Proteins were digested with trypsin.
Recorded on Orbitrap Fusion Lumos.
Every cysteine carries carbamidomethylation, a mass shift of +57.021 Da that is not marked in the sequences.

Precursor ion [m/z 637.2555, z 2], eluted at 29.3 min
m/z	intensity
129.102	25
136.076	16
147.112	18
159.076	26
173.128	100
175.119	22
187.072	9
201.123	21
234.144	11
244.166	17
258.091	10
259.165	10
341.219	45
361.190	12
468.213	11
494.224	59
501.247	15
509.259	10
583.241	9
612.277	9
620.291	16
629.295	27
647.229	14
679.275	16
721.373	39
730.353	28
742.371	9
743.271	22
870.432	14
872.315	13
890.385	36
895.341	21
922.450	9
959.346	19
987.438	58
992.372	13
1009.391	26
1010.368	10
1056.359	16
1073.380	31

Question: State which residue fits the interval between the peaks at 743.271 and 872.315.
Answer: The gap comes to 129.044. The residue that fits is glutamate (E), residue mass 129.043.

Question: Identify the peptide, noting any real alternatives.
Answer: SLNSECDM[+15.9949]SSK
Reliability: very high, 99%

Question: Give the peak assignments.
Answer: 129.102 is y1-H2O, 147.112 is y1, 173.128 is a2, 201.123 is b2, 234.144 is y2, 468.213 is y4, 583.241 is y5, 679.275 is y6-CH4SO, 743.271 is y6, 872.315 is y7, 959.346 is y8, 1009.391 is y9-CH4SO, 1056.359 is y9-NH3, 1073.380 is y9
Likely also present: TGEPCTQCPPK/2 at m/z 637.78, with 159.076 is b2, 244.166 is y2, 341.219 is y3, 501.247 is y4, 730.353 is y6, 890.385 is y7, 987.438 is y8